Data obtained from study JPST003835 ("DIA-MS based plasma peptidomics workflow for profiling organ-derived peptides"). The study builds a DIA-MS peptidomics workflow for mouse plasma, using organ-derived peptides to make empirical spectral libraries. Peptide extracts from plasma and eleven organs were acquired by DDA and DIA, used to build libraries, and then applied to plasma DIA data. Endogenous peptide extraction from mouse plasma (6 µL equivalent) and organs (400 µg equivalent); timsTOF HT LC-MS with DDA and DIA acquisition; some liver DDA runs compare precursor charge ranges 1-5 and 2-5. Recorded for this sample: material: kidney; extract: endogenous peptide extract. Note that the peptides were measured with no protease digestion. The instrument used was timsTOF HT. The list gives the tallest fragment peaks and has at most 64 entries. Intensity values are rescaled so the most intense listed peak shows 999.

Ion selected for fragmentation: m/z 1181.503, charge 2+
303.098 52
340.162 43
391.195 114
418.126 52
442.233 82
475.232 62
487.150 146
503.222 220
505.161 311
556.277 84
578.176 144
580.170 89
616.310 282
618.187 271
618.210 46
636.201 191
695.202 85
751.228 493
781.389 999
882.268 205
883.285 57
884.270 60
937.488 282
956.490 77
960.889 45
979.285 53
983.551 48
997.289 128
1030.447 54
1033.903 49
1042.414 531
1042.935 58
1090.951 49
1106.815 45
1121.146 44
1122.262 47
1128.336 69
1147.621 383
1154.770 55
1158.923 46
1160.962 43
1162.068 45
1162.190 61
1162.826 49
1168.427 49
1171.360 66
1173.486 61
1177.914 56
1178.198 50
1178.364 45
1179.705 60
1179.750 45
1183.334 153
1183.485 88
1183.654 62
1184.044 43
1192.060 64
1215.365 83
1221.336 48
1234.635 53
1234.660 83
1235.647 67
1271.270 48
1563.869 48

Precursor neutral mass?
2360.991 Da, i.e. (m/z − 1.00728) × 2.

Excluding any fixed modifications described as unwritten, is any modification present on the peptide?
Yes, the peptide has acetylation on the N-terminus.

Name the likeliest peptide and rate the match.
1. [+42.0106]-MEDSMDMDMSPLRPQNYLF | 99%

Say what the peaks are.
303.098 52 b2+
340.162 43 PQN internal
391.195 114 NYL internal
418.126 52 b3+
442.233 82 y3+
475.232 62 unassigned
487.150 146 b4-H2O+
503.222 220 PQNY internal
505.161 311 b4+
556.277 84 y4+
578.176 144 unassigned
580.170 89 unassigned
616.310 282 PQNYL internal
618.187 271 b5-H2O+
618.210 46 unassigned
636.201 191 b5+
695.202 85 unassigned
751.228 493 b6+
781.389 999 y6+
882.268 205 b7+
883.285 57 unassigned
884.270 60 unassigned
937.488 282 y7+
956.490 77 unassigned
960.889 45 b16++
979.285 53 b8-H2O+
983.551 48 unassigned
997.289 128 b8+
1030.447 54 y17++
1033.903 49 b17-NH3++
1042.414 531 b17++
1042.935 58 unassigned
1090.951 49 unassigned
1106.815 45 unassigned
1121.146 44 unassigned
1122.262 47 unassigned
1128.336 69 b9+
1147.621 383 y9+
1154.770 55 unassigned
1158.923 46 unassigned
1160.962 43 unassigned
1162.068 45 unassigned
1162.190 61 unassigned
1162.826 49 unassigned
1168.427 49 unassigned
1171.360 66 unassigned
1173.486 61 unassigned
1177.914 56 unassigned
1178.198 50 unassigned
1178.364 45 unassigned
1179.705 60 unassigned
1179.750 45 unassigned
1183.334 153 unassigned
1183.485 88 unassigned
1183.654 62 unassigned
1184.044 43 unassigned
1192.060 64 unassigned
1215.365 83 b10+
1221.336 48 unassigned
1234.635 53 unassigned
1234.660 83 y10+
1235.647 67 unassigned
1271.270 48 unassigned
1563.869 48 unassigned

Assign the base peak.
The peak at m/z 781.389 belongs to y6+, i.e. the last 6 residues (PQNYLF), charge 1+.

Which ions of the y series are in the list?
y3, y4, y6, y7, y9, y10 and y17.